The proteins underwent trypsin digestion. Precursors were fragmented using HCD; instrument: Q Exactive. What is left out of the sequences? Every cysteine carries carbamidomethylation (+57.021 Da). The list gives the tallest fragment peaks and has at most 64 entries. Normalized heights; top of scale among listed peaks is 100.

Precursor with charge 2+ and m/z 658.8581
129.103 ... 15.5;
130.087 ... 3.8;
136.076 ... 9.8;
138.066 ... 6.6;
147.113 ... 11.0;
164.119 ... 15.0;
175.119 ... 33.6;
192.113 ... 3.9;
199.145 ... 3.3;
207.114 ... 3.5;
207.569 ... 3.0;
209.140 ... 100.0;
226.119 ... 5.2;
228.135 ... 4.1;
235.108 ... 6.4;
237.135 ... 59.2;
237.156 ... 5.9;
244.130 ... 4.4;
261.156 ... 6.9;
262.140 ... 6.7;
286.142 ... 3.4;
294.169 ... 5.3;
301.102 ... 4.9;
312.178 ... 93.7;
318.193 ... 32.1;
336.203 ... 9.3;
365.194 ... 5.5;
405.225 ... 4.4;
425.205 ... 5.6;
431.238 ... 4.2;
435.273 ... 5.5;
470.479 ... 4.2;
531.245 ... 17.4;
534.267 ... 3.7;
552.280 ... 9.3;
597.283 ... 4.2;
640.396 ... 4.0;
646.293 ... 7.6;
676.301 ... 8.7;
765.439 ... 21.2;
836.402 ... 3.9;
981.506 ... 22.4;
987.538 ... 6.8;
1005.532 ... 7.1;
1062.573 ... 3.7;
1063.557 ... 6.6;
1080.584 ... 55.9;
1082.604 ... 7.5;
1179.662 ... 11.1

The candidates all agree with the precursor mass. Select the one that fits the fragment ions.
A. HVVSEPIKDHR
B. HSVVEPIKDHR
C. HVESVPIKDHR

A, which is HVVSEPIKDHR.

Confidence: very high
Peak annotations: 175.119 = y1 | 312.178 = y2 | 765.439 = y6 | 981.506 = y8 | 1080.584 = y9 | 1179.662 = y10 | 237.135 = b2 | 336.203 = b3 | 552.280 = b5 | 1005.532 = b9 | 294.169 = y2-18 | 1062.573 = y9-18 | 1063.557 = y9-17 | 318.193 = b3-18 | 405.225 = b4-18 | 534.267 = b5-18 | 987.538 = b9-18 | 209.140 = a2 | 199.145 = VV internal | 244.130 = KD internal